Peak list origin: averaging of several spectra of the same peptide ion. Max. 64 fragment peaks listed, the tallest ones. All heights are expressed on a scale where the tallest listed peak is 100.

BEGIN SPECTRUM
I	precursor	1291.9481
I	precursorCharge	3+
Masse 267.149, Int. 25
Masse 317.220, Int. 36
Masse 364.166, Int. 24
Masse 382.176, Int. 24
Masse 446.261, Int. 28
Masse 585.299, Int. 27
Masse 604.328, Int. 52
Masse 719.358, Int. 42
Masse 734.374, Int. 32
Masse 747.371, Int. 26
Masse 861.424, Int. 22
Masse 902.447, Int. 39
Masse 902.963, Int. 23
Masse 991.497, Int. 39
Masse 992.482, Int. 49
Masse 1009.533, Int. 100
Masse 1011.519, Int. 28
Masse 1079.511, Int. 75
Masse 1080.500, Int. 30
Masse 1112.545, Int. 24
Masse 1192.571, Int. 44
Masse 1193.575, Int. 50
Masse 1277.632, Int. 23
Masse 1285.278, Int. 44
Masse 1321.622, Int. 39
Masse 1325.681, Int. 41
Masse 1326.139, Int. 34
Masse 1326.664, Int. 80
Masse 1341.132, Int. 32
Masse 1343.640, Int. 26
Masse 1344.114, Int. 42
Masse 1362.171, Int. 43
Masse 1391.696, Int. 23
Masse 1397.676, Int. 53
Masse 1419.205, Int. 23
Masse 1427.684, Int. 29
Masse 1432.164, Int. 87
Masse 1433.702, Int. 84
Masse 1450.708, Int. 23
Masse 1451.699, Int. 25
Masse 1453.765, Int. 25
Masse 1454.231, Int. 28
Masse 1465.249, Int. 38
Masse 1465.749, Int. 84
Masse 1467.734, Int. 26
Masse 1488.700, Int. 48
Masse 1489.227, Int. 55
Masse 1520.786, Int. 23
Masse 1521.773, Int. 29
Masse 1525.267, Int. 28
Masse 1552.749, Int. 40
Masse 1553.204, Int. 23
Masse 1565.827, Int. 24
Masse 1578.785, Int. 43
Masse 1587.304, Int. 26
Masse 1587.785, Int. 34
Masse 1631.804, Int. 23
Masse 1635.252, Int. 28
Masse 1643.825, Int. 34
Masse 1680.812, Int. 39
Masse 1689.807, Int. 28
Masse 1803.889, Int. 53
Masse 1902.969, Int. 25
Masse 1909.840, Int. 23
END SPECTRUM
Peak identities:
- 317.22: y3
- 446.26: y4
- 604.33: y6
- 719.36: y7
- 382.18: b3
- 1009.53: b9
- 364.17: b3-H2O
- 1631.80: b15-H2O
- 267.15: a2
Candidate: FFSIDGTKLPDAVEEAIEAEM[Oxidation]EKEISC[Carbamidomethyl]VDSAELGK (60%) or anything else (40%)

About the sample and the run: The sample analysed here came from Escherichia coli. Fragment ions were generated by HCD.